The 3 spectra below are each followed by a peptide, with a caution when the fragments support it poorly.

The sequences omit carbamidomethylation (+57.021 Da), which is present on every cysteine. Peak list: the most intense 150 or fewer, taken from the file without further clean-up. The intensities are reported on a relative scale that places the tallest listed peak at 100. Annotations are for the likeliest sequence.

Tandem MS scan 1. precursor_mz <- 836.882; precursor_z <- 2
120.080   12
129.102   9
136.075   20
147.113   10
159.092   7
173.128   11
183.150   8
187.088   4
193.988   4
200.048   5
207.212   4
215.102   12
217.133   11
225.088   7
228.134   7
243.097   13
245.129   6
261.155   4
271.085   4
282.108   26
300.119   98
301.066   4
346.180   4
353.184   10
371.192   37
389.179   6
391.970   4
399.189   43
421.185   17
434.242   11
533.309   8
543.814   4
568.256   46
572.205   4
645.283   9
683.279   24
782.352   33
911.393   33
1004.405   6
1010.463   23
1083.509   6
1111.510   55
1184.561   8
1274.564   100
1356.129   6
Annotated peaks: y1 +K at 147.113, y4 +GGC at 421.185, y5 +F at 568.256, y6 +D at 683.279, y7 +V at 782.352, y8 +E at 911.393, y9 +V at 1010.463, y10 +T at 1111.510, y11 +Y at 1274.564, b2 +(+26)-ES at 243.097, b3 +G at 300.119, b4 +V at 399.189, y1-H2O at 129.102, b2-H2O at 225.088, b3-H2O at 282.108, b6-H2O at 645.283, a2 at 215.102, a4 at 371.192, imm F at 120.080, imm Y at 136.075
Matches:
1. (+26)-ESGVYTVEVDFGGCK: probable
Modifications: an acetaldehyde adduct on the N-terminus | Intensity explained: 80% | From protein: SprC (sprC, A1E5U3) | Organism: Flavobacterium johnsoniae | Neutral mass: 1671.749 Da

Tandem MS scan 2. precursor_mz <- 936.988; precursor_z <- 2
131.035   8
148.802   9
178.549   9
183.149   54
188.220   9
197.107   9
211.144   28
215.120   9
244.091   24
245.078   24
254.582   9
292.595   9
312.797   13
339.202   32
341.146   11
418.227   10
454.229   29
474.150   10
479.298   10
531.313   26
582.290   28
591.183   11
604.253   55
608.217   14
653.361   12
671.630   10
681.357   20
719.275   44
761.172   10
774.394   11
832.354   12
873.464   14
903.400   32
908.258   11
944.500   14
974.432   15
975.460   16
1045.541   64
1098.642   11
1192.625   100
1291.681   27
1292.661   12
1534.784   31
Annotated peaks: y4 at 418.227, y5 +I at 531.313, y7 +QD at 774.394, y8 +V at 873.464, y9 +A at 944.500, y10 +T at 1045.541, y11 +F at 1192.625, y12 +V at 1291.681, y14 +DQ at 1534.784, b2 +PI at 211.144, b3 +Q at 339.202, b4 +D at 454.229, b5 +Q at 582.290, b6 +V at 681.357, a2 at 183.149, a6 at 653.361, QD internal at 244.091
Matches:
1. PIQDQVFTAVQDIAEAK: secure
Modifications: none | Intensity explained: 57% | Neutral mass: 1871.961 Da

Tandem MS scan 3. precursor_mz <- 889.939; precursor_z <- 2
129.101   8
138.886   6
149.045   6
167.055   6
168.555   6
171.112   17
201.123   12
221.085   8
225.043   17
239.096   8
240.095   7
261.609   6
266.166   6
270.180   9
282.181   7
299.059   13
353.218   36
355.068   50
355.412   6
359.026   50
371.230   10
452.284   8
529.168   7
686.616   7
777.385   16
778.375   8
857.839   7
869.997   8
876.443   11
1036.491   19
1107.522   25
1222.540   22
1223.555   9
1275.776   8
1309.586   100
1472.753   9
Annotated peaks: y7 at 777.385, y8 +V at 876.443, y9 +C at 1036.491, y10 +A at 1107.522, y11 +N(deam) at 1222.540, y12 +S at 1309.586, b2 +AV at 171.112, b3 +V at 270.180, b4 +T at 371.230, b4-H2O at 353.218, b5-H2O at 452.284, VT internal at 201.123
Matches:
1. AVVTVSN(deam)ACVSNSISNR: uncertain
Neutral mass: 1777.863 Da

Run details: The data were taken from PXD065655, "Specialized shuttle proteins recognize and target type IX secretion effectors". The sample is from Flavobacterium johnsoniae. Proteolytic enzyme: trypsin. Acquired on Q Exactive Plus. Where isotope peaks gave a fragment's charge, it was converted to its singly charged m/z.